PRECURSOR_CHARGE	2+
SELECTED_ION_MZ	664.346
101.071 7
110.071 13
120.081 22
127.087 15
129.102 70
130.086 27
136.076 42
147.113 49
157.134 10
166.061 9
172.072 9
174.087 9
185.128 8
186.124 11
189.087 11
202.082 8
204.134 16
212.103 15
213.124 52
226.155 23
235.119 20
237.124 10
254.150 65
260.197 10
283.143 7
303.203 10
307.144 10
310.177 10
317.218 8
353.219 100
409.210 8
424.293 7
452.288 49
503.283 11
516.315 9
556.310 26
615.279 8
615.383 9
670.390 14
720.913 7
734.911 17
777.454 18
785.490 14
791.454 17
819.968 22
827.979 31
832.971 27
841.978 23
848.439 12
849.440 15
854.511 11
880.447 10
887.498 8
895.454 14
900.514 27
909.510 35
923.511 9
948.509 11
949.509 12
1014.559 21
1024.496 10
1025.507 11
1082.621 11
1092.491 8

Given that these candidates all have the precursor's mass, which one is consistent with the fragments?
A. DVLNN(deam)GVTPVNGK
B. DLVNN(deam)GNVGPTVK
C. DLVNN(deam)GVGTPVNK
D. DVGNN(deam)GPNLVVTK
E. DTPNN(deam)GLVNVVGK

The answer is DTPNN(deam)GLVNVVGK, option E.

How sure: 98%
Peaks accounted for: y1-H2O = 129.102, y1-NH3 = 130.086, y1 = 147.113, y2-H2O = 186.124, a2 = 189.087, y2 = 204.134, y3 = 303.203, y5 = 516.315, y11++ = 556.310, y6 = 615.383, y8 = 785.490, y9 = 900.514, y10 = 1014.559